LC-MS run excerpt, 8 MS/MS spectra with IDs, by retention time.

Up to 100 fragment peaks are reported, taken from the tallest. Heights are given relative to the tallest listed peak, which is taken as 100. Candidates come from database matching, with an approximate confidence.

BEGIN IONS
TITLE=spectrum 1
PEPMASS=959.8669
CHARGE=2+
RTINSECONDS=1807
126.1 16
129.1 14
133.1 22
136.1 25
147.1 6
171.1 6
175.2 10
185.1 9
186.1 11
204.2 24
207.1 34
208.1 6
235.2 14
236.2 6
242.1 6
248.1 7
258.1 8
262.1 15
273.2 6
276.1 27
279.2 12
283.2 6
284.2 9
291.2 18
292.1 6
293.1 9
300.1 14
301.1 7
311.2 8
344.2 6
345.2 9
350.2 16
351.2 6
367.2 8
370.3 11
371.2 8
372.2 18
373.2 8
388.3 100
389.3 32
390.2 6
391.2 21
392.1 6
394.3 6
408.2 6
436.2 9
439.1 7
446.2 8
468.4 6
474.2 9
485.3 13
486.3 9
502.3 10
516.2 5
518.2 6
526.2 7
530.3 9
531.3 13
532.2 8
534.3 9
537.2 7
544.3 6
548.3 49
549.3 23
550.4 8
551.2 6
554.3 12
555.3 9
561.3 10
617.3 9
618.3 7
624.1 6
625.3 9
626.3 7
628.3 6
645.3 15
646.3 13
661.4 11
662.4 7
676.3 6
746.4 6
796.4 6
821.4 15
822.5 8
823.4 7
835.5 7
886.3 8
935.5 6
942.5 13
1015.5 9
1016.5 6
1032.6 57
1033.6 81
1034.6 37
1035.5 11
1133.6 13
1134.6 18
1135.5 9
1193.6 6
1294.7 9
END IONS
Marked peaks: [(129.1, "y1-H2O"), (136.1, "Y immonium"), (147.1, "y1"), (204.2, "y2"), (207.1, "a2"), (235.2, "b2"), (273.2, "y3-H2O"), (291.2, "y3"), (350.2, "b3"), (370.3, "y4-H2O"), (388.3, "y4"), (389.3, "y4 iso1"), (468.4, "y8(2+)"), (531.3, "y5-NH3"), (548.3, "y5"), (549.3, "y5 iso1"), (625.3, "b5"), (661.4, "y6"), (821.4, "y7"), (822.5, "y7 iso1"), (886.3, "b7"), (935.5, "y8"), (1015.5, "y9-NH3"), (1016.5, "y9-NH3 iso1"), (1032.6, "y9"), (1133.6, "y10")]
Suggested sequence: AYDC(cam)DC(cam)TPNC(cam)LC(cam)PSGK as its M+1 isotope
Conf.: 99%
Close rivals: nothing close

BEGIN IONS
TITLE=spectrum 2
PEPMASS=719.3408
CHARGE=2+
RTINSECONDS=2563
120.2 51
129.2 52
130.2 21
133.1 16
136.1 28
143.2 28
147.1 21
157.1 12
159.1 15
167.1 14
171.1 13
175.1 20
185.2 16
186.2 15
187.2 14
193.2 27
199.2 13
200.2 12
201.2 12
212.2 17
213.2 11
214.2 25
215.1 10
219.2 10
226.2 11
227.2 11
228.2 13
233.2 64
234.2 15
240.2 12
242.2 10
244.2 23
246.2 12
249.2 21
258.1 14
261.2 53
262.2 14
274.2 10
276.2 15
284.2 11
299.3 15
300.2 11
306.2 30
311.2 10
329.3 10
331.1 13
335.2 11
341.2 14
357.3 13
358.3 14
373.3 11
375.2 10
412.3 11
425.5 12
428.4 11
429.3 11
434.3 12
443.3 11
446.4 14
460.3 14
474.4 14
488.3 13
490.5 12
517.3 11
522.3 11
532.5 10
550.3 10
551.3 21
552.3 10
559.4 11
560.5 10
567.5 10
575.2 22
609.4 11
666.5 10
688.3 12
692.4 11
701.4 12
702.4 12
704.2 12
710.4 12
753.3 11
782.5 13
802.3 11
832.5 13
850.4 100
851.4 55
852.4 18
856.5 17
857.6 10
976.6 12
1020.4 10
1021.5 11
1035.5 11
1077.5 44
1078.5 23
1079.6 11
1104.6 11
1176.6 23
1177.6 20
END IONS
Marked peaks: [(120.2, "F immonium"), (129.2, "y1-H2O"), (147.1, "y1"), (233.2, "a2"), (261.2, "b2"), (276.2, "y2"), (474.4, "b5"), (551.3, "y4"), (552.3, "y4 iso1"), (666.5, "b7-H2O"), (753.3, "y6"), (850.4, "y7"), (851.4, "y7 iso1"), (1020.4, "y9"), (1077.5, "y10"), (1078.5, "y10 iso1"), (1176.6, "y11"), (1177.6, "y11 iso1")]
Suggested sequence: LFVGGLPSDC(cam)DEK as its M+1 isotope
Conf.: 99%
Close rivals: nothing close

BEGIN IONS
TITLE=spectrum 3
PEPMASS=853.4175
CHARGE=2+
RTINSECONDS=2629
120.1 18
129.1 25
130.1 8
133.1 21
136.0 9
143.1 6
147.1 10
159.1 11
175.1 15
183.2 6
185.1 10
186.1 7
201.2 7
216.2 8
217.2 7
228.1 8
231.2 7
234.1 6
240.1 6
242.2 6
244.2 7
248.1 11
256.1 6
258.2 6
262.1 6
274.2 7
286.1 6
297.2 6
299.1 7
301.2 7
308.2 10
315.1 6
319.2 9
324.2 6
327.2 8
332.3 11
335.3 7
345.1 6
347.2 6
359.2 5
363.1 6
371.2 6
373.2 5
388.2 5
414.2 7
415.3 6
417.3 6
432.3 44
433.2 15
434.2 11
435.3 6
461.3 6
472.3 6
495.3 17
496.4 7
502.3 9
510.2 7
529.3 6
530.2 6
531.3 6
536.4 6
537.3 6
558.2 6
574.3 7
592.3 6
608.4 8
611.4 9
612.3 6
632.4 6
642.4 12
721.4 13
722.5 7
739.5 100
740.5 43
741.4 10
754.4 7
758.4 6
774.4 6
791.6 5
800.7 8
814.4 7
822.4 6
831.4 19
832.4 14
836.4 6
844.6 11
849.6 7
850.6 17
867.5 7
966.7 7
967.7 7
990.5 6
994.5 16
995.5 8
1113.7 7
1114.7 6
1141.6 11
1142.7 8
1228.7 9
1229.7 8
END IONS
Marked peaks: [(120.1, "F immonium"), (129.1, "y1-H2O"), (147.1, "y1"), (159.1, "b2"), (231.2, "y2-NH3"), (248.1, "y2"), (301.2, "b3-H2O"), (319.2, "b3"), (335.3, "y3"), (388.2, "b4-H2O"), (414.2, "y4-H2O"), (432.3, "y4"), (433.2, "y4 iso1"), (574.3, "b6-H2O"), (592.3, "b6"), (642.4, "y6"), (721.4, "y7-H2O or b7-H2O"), (739.5, "y7"), (740.5, "y7 iso1"), (849.6, "y8-H2O"), (850.6, "y8-NH3"), (867.5, "y8"), (966.7, "y9"), (1113.7, "y10"), (1114.7, "y10 iso1"), (1228.7, "y11"), (1229.7, "y11 iso1")]
Suggested sequence: SAC(cam)SADFVQPPLPSTK as its M+1 isotope
Conf.: 99%
Close rivals: nothing close

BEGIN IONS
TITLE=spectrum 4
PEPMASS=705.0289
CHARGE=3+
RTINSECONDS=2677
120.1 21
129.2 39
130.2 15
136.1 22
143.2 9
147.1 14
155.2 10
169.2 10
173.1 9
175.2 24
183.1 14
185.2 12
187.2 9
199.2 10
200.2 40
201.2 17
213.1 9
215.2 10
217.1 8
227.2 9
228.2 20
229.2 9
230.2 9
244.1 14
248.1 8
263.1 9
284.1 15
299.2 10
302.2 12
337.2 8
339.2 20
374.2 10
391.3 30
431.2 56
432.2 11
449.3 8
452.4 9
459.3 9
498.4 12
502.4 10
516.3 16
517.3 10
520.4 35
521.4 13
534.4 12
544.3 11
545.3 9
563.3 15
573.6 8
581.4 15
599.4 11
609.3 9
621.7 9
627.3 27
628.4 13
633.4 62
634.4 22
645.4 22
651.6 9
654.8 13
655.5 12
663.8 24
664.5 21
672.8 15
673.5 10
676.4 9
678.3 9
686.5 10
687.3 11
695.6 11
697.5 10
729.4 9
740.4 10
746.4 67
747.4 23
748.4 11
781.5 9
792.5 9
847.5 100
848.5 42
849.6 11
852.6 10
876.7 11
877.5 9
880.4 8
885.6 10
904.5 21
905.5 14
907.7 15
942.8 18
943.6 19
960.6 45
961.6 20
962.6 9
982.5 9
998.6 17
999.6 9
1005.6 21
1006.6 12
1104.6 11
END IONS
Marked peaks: [(120.1, "F immonium"), (129.2, "y1-H2O"), (147.1, "y1"), (200.2, "a2"), (228.2, "b2"), (299.2, "b3"), (374.2, "y3"), (621.7, "y11(2+)"), (627.3, "b6-NH3"), (628.4, "b6-NH3 iso1"), (792.5, "y14(2+)"), (904.5, "y8"), (905.5, "y8 iso1"), (907.7, "y16(2+)"), (1005.6, "y9"), (1006.6, "y9 iso1"), (1104.6, "y10")]
Suggested sequence: NLATEDVQHVTPTQGFNIK as its M+1 isotope
Conf.: 99%
Close rivals: nothing close

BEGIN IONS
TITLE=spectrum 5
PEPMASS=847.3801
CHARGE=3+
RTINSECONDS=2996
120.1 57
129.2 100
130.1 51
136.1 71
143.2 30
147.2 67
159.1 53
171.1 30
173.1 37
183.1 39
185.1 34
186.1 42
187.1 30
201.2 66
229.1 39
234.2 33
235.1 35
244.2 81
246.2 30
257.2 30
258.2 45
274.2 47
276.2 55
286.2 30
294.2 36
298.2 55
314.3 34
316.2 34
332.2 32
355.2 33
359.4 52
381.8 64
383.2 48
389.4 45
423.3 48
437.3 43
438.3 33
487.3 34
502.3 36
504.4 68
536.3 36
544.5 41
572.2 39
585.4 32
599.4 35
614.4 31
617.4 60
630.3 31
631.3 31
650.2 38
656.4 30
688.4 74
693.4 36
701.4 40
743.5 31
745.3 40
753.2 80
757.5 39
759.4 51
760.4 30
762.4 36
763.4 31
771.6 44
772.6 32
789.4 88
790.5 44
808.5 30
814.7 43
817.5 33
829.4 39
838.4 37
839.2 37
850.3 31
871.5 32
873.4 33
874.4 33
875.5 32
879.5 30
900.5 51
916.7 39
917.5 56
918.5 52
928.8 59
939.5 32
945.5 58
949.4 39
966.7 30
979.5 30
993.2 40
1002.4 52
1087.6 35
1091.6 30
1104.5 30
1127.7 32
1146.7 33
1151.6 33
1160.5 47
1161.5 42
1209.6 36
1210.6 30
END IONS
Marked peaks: [(147.2, "y1"), (159.1, "W immonium"), (276.2, "y2"), (355.2, "b3"), (389.4, "y3"), (504.4, "y4"), (617.4, "y5"), (630.3, "b5"), (688.4, "y6"), (759.4, "b6"), (760.4, "b6 iso1"), (789.4, "y7"), (790.5, "y7 iso1"), (917.5, "y8"), (945.5, "b7"), (1002.4, "b8"), (1151.6, "y10"), (1160.5, "b10"), (1161.5, "b10 iso1")]
Suggested sequence: KPEC(cam)DEWGTGLDSM(ox)QTALDLEK as its M+1 isotope
Conf.: 99%
Close rivals: nothing close

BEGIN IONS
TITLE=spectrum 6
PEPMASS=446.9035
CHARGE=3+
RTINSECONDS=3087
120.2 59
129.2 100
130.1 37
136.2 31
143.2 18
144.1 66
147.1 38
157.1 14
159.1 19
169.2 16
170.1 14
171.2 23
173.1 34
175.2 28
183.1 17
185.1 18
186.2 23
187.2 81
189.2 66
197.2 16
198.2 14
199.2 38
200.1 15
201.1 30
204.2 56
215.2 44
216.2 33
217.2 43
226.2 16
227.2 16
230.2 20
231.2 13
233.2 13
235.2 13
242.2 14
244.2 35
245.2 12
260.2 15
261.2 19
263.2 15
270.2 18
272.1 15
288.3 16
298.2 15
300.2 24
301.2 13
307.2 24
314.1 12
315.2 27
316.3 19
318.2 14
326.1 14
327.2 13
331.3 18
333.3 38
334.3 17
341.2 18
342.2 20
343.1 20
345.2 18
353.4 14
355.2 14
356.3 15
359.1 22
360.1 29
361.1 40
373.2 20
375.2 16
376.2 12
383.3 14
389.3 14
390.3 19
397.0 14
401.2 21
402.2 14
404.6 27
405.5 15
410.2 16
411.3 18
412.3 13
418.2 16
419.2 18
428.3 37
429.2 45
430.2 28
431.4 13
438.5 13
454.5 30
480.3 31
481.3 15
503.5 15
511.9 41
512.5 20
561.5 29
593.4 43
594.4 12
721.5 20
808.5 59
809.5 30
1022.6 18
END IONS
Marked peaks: [(120.2, "F immonium"), (129.2, "y1-H2O"), (147.1, "y1"), (186.2, "y2-H2O"), (189.2, "a2"), (199.2, "b2-H2O"), (204.2, "y2"), (217.2, "b2"), (288.3, "a3"), (298.2, "b3-H2O"), (315.2, "y3-H2O"), (333.3, "y3"), (361.1, "y6(2+)"), (373.2, "b7(2+)"), (454.5, "y8(2+)"), (480.3, "y4"), (511.9, "y9(2+)"), (561.5, "y10(2+)"), (593.4, "y5"), (594.4, "y5 iso1"), (721.5, "y6"), (808.5, "y7"), (809.5, "y7 iso1"), (1022.6, "y9")]
Suggested sequence: DTVDVSKLFEGK as its M+1 isotope
Conf.: 99%
Close rivals: nothing close

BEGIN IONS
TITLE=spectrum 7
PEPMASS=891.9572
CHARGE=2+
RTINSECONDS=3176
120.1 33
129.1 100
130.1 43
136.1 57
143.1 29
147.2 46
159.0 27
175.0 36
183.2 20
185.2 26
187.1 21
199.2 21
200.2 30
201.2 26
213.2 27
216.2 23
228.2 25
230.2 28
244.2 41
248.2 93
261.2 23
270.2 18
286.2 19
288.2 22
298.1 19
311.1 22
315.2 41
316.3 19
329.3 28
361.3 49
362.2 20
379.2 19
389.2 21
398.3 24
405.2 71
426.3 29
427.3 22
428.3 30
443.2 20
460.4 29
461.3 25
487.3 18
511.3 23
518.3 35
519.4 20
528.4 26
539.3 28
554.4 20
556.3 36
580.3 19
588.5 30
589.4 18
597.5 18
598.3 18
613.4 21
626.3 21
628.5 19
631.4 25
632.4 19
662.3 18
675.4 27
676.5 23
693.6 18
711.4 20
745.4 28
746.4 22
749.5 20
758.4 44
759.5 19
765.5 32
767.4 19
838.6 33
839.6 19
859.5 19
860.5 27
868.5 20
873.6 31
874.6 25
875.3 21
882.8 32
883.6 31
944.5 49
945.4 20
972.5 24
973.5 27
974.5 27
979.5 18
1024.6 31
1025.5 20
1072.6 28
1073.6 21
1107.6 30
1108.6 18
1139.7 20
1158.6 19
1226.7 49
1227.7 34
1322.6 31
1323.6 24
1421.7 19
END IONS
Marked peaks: [(136.1, "Y immonium"), (147.2, "y1"), (159.0, "W immonium"), (183.2, "b2-NH3"), (200.2, "b2"), (230.2, "y2-H2O"), (248.2, "y2"), (311.1, "b3-H2O"), (329.3, "b3"), (361.3, "y3"), (426.3, "b4-NH3"), (443.2, "b4"), (460.4, "y4"), (528.4, "a5"), (539.3, "b5-NH3"), (556.3, "b5"), (588.5, "y5"), (626.3, "b6-NH3"), (675.4, "y6"), (758.4, "b7"), (759.5, "b7 iso1"), (838.6, "y7"), (839.6, "y7 iso1"), (882.8, "p-H2O(2+)"), (944.5, "b8"), (945.4, "b8 iso1"), (1024.6, "y8"), (1025.5, "y8 iso1"), (1107.6, "b9"), (1108.6, "b9 iso1"), (1139.7, "y9"), (1226.7, "y10"), (1227.7, "y10 iso1"), (1322.6, "b11"), (1323.6, "b11 iso1"), (1421.7, "b12")]
Suggested sequence: KAENLSDWYSQVITK as its M+1 isotope
Conf.: 99%
Close rivals: nothing close

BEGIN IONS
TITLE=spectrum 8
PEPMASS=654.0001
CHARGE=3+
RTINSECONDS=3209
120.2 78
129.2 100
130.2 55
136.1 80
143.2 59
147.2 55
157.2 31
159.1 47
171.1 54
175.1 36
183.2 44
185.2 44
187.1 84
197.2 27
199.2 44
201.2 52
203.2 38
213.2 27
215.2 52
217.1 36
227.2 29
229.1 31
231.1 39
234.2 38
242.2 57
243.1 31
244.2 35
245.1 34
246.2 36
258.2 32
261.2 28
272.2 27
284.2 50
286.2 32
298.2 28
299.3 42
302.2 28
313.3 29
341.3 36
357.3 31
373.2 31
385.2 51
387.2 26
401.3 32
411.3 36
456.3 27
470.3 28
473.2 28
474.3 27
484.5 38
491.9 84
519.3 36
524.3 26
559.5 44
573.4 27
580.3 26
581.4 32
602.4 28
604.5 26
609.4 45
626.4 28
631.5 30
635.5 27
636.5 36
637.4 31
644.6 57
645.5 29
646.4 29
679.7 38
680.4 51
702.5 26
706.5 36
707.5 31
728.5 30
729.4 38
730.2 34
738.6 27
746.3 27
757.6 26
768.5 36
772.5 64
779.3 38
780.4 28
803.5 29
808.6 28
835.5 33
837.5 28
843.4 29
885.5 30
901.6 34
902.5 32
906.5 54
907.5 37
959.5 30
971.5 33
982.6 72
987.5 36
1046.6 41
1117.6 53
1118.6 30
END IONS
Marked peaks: [(120.2, "F immonium"), (147.2, "y1"), (217.1, "b2"), (242.2, "y2-H2O"), (246.2, "a3"), (559.5, "y11(2+)"), (635.5, "y13-H2O(2+)"), (644.6, "y13(2+)"), (729.4, "y15(2+)"), (779.3, "y16(2+)"), (803.5, "y7"), (843.4, "y17(2+)"), (959.5, "y9"), (1046.6, "y10"), (1117.6, "y11"), (1118.6, "y11 iso1")]
Suggested sequence: ESGEVVAAVASGVHDGSFLK as its M+1 isotope
Conf.: 99%
Close rivals: nothing close

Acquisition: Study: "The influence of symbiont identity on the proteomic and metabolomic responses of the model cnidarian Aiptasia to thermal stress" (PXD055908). Biological source: Exaiptasia diaphana. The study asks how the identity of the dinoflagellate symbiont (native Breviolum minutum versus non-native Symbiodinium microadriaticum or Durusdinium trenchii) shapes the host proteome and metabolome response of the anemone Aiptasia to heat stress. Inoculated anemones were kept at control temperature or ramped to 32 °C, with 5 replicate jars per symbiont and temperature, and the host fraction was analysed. Sample details: material: host tissue fraction (symbionts removed). The protease used was trypsin. Recorded with HCD fragmentation (instrument: Orbitrap Fusion Lumos). Fragment tolerance: 0.5 m/z.